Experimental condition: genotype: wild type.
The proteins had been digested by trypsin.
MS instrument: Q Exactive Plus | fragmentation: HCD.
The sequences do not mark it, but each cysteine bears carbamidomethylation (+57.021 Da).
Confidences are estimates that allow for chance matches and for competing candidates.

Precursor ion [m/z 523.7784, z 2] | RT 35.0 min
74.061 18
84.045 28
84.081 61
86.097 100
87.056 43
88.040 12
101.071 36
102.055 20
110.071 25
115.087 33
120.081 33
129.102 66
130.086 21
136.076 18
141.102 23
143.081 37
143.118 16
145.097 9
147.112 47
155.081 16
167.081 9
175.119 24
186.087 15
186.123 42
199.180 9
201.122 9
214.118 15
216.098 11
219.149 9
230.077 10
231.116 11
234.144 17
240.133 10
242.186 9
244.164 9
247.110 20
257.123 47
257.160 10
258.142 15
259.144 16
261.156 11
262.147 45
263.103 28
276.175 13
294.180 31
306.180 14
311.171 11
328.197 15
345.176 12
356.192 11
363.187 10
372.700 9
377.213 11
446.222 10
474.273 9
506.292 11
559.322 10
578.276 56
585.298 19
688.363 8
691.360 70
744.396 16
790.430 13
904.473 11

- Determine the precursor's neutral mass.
  1045.542 Da, which is the difference m/z − 1.00728 multiplied by 2.

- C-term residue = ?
  K (lysine).

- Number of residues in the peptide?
  10 residues.

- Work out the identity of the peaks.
  147.11 y1 +K, 234.14 y2 +S, 363.19 y3 +E, 578.28 y5 +SQ, 691.36 y6 +L, 790.43 y7 +V, 904.47 y8 +N, 143.08 b2 +AA, 257.12 b3 +N, 356.19 b4 +V, 129.10 y1-H2O, 130.09 y1-NH3, 345.18 y3-H2O, 115.09 a2, 328.20 a4, 84.05 imm E-H2O, 84.08 imm K-NH3, 86.10 imm L/I, 87.06 imm N, 101.07 imm Q, 102.06 imm E

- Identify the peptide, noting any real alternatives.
  AANVLSQESK (99%)

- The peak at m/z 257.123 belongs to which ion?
  Assignment for m/z 257.123: b3, i.e. the first 3 residues (AAN), charge 1+.